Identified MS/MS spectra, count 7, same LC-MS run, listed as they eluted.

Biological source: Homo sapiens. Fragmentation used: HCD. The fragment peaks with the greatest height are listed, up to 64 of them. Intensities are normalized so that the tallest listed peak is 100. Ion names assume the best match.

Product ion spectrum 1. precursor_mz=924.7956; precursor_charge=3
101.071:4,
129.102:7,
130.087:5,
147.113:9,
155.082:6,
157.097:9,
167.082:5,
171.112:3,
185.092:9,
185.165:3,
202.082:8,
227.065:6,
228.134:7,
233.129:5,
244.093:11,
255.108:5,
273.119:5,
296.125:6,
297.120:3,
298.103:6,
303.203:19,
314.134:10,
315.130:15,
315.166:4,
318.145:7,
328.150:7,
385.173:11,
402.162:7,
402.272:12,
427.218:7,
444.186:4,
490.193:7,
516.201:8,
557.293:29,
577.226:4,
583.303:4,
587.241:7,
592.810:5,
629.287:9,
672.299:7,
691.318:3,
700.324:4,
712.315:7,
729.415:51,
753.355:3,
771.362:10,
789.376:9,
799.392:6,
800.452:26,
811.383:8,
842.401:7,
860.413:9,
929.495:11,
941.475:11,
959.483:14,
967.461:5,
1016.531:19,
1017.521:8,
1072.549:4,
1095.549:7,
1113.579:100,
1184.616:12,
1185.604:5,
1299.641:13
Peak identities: {"y1": 147.113, "y3": 303.203, "y4": 402.272, "y7": 729.415, "y8": 800.452, "y9": 929.495, "y10": 1016.531, "y11": 1113.579, "y11 2+": 557.293, "y12": 1184.616, "y12 2+": 592.810, "y13": 1299.641, "b5": 490.193, "b6": 577.226, "b8": 789.376, "b9": 860.413, "b10": 959.483, "y1-H2O": 129.102, "y1-NH3": 130.087, "b7-H2O": 672.299, "b8-H2O": 771.362, "b9-H2O": 842.401, "b10-H2O": 941.475, "a3": 202.082, "int GP": 155.082, "int VG": 157.097, "int PS-H2O": 167.082, "int VA": 171.112, "int PS": 185.092, "int IN": 228.134, "int QD": 244.093, "int NSA-H2O": 255.108, "int NSA": 273.119, "int PSE-H2O": 296.125, "int PSE": 314.134, "int AQD": 315.130, "int INS": 315.166, "int GPY": 318.145, "int PTE": 328.150, "int APSE": 385.173, "int SAQD": 402.162, "int PTEV": 427.218, "Q immonium": 101.071}
Proposed sequence: GDGPYSLVAVINSAQDAPSEAPTEVGVK selected as M+1, 90%
Molecular formula: C120H191N31O44 | Backbone bonds with an ion: 15 of 27 | From protein: Contactin-1 (CNTN1, Q12860) | Residues the ladder does not order: G1-Y5, L7-V8, I11-Q15, P22-E24, G26-V27

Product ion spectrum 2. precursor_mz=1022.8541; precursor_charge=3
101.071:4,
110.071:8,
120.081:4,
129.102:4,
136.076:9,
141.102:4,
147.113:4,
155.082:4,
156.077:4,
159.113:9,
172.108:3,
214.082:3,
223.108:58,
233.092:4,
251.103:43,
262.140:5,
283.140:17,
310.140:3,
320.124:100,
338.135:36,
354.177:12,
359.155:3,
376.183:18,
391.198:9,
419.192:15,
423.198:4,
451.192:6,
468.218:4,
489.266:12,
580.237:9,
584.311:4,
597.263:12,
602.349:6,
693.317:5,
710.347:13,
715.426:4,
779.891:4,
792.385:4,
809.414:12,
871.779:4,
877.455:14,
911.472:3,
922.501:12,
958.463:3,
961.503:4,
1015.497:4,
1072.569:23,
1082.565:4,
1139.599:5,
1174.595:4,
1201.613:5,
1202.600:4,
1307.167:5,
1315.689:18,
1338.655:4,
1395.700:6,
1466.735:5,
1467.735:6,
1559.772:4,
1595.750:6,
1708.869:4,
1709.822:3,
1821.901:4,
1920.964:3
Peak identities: {"y1": 147.113, "y2": 262.140, "y3": 376.183, "y4": 489.266, "y5": 602.349, "y6": 715.426, "y9": 1072.569, "y10": 1201.613, "y11": 1338.655, "y12": 1395.700, "y13": 1466.735, "y14": 1595.750, "y15": 1708.869, "y16 2+": 911.472, "y21 2+": 1174.595, "y24 2+": 1315.689, "b2": 251.103, "b3": 338.135, "y1-H2O": 129.102, "y3-NH3": 359.155, "y24-NH3 2+": 1307.167, "b2-H2O": 233.092, "b3-H2O": 320.124, "b4-H2O": 419.192, "a2": 223.108, "a3": 310.140, "int PG": 155.082, "int PGQ": 283.140, "int PGQA": 354.177, "int PGQAN": 468.218, "int PMELL": 584.311, "int PGQANE": 597.263, "Q immonium": 101.071, "H immonium": 110.071, "Y immonium": 136.076, "y13 iso1": 1467.735}
Proposed sequence: SYSVPGQANEIVLLEAGHEPMELLINDK, 99%
Molecular formula: C135H216N34O45S | Backbone bonds with an ion: 18 of 27 | From protein: Neuronal pentraxin receptor (NPTXR, O95502) | Residues the ladder does not order: S1-Y2, P5-Q7, A8-V12, P20-E22

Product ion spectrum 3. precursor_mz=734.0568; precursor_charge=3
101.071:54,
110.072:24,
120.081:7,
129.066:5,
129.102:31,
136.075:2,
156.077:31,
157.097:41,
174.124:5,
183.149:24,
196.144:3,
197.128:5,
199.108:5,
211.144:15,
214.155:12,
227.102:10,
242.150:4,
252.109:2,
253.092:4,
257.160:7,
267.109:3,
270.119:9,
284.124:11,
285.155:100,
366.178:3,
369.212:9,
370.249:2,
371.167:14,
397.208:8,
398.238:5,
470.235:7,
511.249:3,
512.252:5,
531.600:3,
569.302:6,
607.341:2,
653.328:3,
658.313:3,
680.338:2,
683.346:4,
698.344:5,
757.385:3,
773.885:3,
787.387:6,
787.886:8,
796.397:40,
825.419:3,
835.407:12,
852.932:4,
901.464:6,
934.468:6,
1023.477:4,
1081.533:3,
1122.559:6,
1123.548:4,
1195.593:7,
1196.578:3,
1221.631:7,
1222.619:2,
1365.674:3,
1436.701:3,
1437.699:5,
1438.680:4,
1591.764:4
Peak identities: {"y1": 156.077, "y2": 270.119, "y3": 371.167, "y4": 470.235, "y5": 569.302, "y6": 698.344, "y7": 835.407, "y8": 934.468, "y9": 1081.533, "y10": 1195.593, "y12": 1365.674, "y12 2+": 683.346, "y14": 1591.764, "y14 2+": 796.397, "y15 2+": 852.932, "y16 2+": 901.464, "b2": 157.097, "b3": 285.155, "b4": 398.238, "y2-H2O": 252.109, "y2-NH3": 253.092, "y6-H2O": 680.338, "y14-H2O 2+": 787.387, "y14-NH3 2+": 787.886, "a2": 129.102, "a3": 257.160, "int IP-CO": 183.149, "int PE-CO": 199.108, "int IP": 211.144, "int QI-CO": 214.155, "int PE": 227.102, "int QI": 242.150, "int HE": 267.109, "int PEG": 284.124, "int VHE": 366.178, "int LPEG": 397.208, "int PEGIN": 511.249, "int PLPEGI": 607.341, "int PEGINF": 658.313, "Q immonium": 101.071, "H immonium": 110.072, "F immonium": 120.081, "int PEGIN iso1": 512.252}
Proposed sequence: GVQIPLPEGINFVHEVVTNH selected as M+1, 90%
Molecular formula: C100H155N27O29 | Backbone bonds with an ion: 16 of 19 | From protein: Phospholipid transfer protein (PLTP, P55058) | Residues the ladder does not order: G1-V2, P7-E8, G9-I10

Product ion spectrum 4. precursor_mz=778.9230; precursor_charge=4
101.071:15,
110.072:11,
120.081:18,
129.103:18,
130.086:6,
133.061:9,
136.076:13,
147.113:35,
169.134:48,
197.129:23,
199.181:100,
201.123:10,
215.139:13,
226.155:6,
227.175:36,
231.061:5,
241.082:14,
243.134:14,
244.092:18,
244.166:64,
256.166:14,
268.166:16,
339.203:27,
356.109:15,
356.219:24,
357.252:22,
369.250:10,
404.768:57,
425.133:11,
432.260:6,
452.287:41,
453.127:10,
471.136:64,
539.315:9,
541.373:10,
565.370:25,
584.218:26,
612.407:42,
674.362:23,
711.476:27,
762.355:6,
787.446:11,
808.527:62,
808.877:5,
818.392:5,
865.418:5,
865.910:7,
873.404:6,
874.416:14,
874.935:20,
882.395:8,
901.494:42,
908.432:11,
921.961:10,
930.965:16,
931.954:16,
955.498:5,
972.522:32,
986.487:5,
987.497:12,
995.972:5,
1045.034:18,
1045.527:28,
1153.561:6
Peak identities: {"y1": 147.113, "y2": 244.166, "y3": 357.252, "y5": 541.373, "y6": 612.407, "y7": 711.476, "y8": 808.527, "y8 2+": 404.768, "b2": 227.175, "b3": 356.219, "b14 2+": 874.416, "b15 2+": 930.965, "b16 2+": 987.497, "b17 2+": 1045.034, "y1-H2O": 129.103, "y1-NH3": 130.086, "y2-H2O": 226.155, "b14-H2O 2+": 865.418, "b14-NH3 2+": 865.910, "b15-H2O 2+": 921.961, "a2": 199.181, "int PV-CO": 169.134, "int PV": 197.129, "int TL": 215.139, "int IE": 243.134, "int DQ": 244.092, "int AAI": 256.166, "int PVA": 268.166, "int PVAA": 339.203, "int AAIL": 369.250, "int PVAAI": 452.287, "int PVAAIL": 565.370, "Q immonium": 101.071, "H immonium": 110.072, "Y immonium": 136.076, "b17 2+ iso1": 1045.527}
Proposed sequence: LIELDQYLDKDHYTLIDQSPVAAILPK selected as M+1, 90%
Molecular formula: C143H227N33O44 | Backbone bonds with an ion: 13 of 26 | From protein: Ectonucleotide pyrophosphatase/phosphodiesterase family member 5 (ENPP5, Q9UJA9) | Residues the ladder does not order: L4-T14, Q18-S19, A23-I24

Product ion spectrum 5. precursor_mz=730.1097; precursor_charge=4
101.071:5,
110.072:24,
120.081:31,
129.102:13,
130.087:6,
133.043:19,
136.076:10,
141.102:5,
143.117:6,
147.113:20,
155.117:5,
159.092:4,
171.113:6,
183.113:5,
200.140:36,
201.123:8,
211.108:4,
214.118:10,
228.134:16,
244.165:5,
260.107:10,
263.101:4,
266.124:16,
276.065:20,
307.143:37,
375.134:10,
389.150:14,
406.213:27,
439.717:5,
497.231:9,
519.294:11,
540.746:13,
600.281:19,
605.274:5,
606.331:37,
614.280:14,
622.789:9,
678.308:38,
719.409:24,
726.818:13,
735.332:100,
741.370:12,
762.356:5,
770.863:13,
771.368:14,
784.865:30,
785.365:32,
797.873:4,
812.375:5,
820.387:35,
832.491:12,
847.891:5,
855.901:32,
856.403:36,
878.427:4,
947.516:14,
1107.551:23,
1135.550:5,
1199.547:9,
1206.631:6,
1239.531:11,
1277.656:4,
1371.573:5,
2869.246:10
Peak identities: {"y1": 147.113, "y2": 307.143, "y3": 406.213, "y4": 519.294, "y5": 606.331, "y6": 719.409, "y7": 832.491, "y8": 947.516, "y9": 1107.551, "y10": 1206.631, "y11": 1277.656, "b2": 266.124, "b6": 741.370, "b7": 878.427, "b7 2+": 439.717, "b8 2+": 497.231, "b9 2+": 540.746, "b10 2+": 614.280, "b11 2+": 678.308, "b12 2+": 735.332, "b13 2+": 784.865, "b14 2+": 820.387, "b15 2+": 855.901, "y1-H2O": 129.102, "y1-NH3": 130.087, "b10-H2O 2+": 605.274, "b12-NH3 2+": 726.818, "int VA-CO": 143.117, "int VA": 171.113, "int LS-H2O": 183.113, "int LS": 201.123, "int NV": 214.118, "int VC[Carbamidomethyl]": 260.107, "int C[Carbamidomethyl]D": 276.065, "int VC[Carbamidomethyl]D": 375.134, "int C[Carbamidomethyl]DL": 389.150, "Q immonium": 101.071, "H immonium": 110.072, "F immonium": 120.081, "C(cam) immonium": 133.043, "b13 2+ iso1": 785.365, "b15 2+ iso1": 856.403}
Proposed sequence: HQNTFLHDSFQNVAAVC[Carbamidomethyl]DLLSIVC[Carbamidomethyl]K selected as M+1, 90%
Molecular formula: C127H198N36O39S2 | Backbone bonds with an ion: 20 of 24 | From protein: Ribonuclease K6 (RNASE6, Q93091) | Residues the ladder does not order: H1-Q2, N3-L6

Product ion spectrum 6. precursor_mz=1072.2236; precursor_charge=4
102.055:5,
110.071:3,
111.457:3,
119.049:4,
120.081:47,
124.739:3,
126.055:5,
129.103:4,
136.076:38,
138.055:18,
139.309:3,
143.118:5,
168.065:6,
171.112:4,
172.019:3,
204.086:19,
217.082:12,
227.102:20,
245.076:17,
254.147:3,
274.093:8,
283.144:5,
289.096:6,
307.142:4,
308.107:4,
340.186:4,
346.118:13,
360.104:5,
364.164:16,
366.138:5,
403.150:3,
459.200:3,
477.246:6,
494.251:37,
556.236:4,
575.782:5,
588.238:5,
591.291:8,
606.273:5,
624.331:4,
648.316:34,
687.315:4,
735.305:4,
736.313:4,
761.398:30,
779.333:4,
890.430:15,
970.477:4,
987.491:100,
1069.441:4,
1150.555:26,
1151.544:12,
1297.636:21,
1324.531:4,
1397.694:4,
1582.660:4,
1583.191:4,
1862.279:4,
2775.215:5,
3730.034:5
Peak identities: {"y2": 307.142, "y3": 364.164, "y4": 477.246, "y5": 591.291, "y6": 648.316, "y7": 761.398, "y9": 987.491, "y9 2+": 494.251, "y10": 1150.555, "y10 2+": 575.782, "b2": 245.076, "b3": 360.104, "y1-H2O": 129.103, "a2": 217.082, "int GL-CO": 143.118, "int GL": 171.112, "int PE": 227.102, "int C[Carbamidomethyl]Q": 289.096, "int FC[Carbamidomethyl]": 308.107, "int PEL": 340.186, "int C[Carbamidomethyl]QG": 346.118, "int C[Carbamidomethyl]QGL": 459.200, "int PELGNI": 624.331, "E immonium": 102.055, "H immonium": 110.071, "F immonium": 120.081, "Y immonium": 136.076}
Proposed sequence: DEDENSPC[Carbamidomethyl]AHEALLDEDTLFC[Carbamidomethyl]QGLEVFYPELGNIGC[Carbamidomethyl]K selected as M+1, 85%
Molecular formula: C183H274N46O67S3 | Backbone bonds with an ion: 10 of 36 | From protein: Phosphatidylethanolamine-binding protein 4 (PEBP4, Q96S96) | Residues the ladder does not order: D1-E2, E4-F27, P29-E30, C36-K37

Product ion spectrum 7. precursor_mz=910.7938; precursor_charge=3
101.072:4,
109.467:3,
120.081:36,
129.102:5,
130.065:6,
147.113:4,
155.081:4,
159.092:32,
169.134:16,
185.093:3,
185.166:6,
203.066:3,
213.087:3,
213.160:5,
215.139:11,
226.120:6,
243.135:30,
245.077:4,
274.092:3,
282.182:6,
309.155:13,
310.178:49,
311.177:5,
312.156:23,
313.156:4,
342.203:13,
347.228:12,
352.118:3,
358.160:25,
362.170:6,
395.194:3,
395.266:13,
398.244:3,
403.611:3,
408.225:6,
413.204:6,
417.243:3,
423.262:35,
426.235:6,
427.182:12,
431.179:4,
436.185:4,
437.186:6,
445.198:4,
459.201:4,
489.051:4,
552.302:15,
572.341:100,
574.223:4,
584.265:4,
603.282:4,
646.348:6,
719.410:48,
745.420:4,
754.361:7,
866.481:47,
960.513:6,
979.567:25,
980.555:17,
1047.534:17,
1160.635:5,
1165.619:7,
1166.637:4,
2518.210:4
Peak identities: {"y1": 147.113, "y3": 347.228, "y6": 572.341, "y7": 719.410, "y8": 866.481, "y9": 979.567, "y10": 1165.619, "b3": 310.178, "b4": 423.262, "b5": 552.302, "b7": 754.361, "y1-H2O": 129.102, "a3": 282.182, "a4": 395.266, "int PG": 155.081, "int DP-CO": 185.093, "int VL-CO": 185.166, "int DS": 203.066, "int DP": 213.087, "int VL": 213.160, "int LE-CO": 215.139, "int PGA": 226.120, "int LE": 243.135, "int ED": 245.077, "int DPV": 312.156, "int VLE": 342.203, "int LED": 358.160, "int SLDP": 413.204, "int PGATV": 426.235, "int DPVD": 427.182, "int DSLD": 431.179, "int TGNW": 459.201, "int PVDTGN": 584.265, "Q immonium": 101.072, "F immonium": 120.081, "W immonium": 159.092}
Proposed sequence: [Gln->pyro-Glu]-QVVLEDSLDPVDTGNWLFFPGATVK, 90%
Molecular formula: C127H188N28O39 | Backbone bonds with an ion: 11 of 24 | From protein: Reelin (RELN, P78509) | Residues the ladder does not order: Q1-V3, D6-S7, L8-N15, P20-A22, T23-V24